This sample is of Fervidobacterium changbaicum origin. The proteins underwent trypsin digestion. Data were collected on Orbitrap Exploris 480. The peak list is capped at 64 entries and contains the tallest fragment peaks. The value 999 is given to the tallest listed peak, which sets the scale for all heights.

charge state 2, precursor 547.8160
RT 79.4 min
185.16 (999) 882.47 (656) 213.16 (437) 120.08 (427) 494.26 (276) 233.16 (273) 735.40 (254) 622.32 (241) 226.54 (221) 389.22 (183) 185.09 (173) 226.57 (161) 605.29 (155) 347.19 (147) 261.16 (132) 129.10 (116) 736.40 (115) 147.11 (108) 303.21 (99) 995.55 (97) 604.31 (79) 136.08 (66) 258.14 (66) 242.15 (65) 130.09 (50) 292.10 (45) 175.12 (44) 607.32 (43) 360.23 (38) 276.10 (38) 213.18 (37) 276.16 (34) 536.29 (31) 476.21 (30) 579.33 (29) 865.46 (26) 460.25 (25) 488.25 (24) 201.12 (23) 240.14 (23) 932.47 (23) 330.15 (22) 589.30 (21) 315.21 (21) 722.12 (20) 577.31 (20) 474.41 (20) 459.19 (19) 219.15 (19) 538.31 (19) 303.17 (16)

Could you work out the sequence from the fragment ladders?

The precursor, m/z 547.8160 with charge state 2+, has neutral mass 1093.617 Da.

From the C-terminus, the y series, with water plus one proton (19.018) as its origin:
y1 147.11: +128.09 = K
y2 276.16: +129.05 = E
y3 347.19: +71.03 = A
y4 494.26: +147.07 = F
y5 622.32: +128.06 = Q
y6 735.40: +113.08 = L/I
y7 882.47: +147.07 = F
y8 995.55: +113.08 = L/I
From: last y ion; to: whole peptide (MH+); difference: 99.07 = V

b series read N-terminus first; origin at a proton (1.007):
b2 213.16: +212.15 = a gap that may be L/I + V (this step gives no order)
b3 360.23: +147.07 = F

Matched peptide: VLFIQFAEK. Calculated mass: 1093.617 Da. These steps cannot tell L from I.

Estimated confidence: 99%
Labelled peaks:
* 120.08 = immonium F
* 129.10 = y1-H2O
* 130.09 = y1-NH3
* 147.11 = y1
* 185.16 = a2
* 213.16 = b2
* 233.16 = internal LF-CO
* 242.15 = internal IQ
* 258.14 = y2-H2O
* 261.16 = internal LF
* 276.16 = y2
* 347.19 = y3
* 360.23 = b3
* 389.22 = internal FIQ
* 460.25 = internal IQFA
* 476.21 = internal QFAE
* 494.26 = y4
* 536.29 = internal FIQF
* 604.31 = y5-H2O
* 605.29 = y5-NH3
* 622.32 = y5
* 735.40 = y6
* 882.47 = y7
* 995.55 = y8